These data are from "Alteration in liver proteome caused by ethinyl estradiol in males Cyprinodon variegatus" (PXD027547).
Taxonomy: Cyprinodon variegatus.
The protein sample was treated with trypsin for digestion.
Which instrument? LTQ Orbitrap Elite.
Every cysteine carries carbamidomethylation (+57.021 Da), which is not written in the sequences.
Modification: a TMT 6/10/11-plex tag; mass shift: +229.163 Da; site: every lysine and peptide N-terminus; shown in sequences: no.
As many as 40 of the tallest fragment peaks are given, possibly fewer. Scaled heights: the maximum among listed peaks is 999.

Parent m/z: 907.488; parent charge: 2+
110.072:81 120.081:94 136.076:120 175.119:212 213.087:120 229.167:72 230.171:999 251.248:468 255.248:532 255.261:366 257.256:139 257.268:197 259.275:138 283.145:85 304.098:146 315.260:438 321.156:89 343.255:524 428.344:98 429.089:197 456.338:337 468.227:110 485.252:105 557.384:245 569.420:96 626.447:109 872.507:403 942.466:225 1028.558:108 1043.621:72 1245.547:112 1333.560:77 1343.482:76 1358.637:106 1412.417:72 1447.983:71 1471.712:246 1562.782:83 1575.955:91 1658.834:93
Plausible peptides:
* IIIGMDVAASEFYR - 99%
Mods: only the fixed ones; Chemical formula: C80[13C]4H133N18[15N]O23S; Calculated mass: 1812.9647 Da; Intensity explained: 57%; Measured neutral mass: 1812.961 Da; Residues whose order the peaks leave open: M5-D6, V7-E11, F12-Y13
Fragment matches:
230.171,cleaved tag
343.255,b1
315.260,a1
872.507,b6
456.338,b2
1471.712,y13
942.466,y8
175.119,y1
304.098,internal GMD
136.076,immonium Y
1245.547,y11
468.227,y3-NH3
626.447,b4
1358.637,y12
485.252,y3
428.344,a2
569.420,b3
120.081,immonium F
321.156,y2-NH3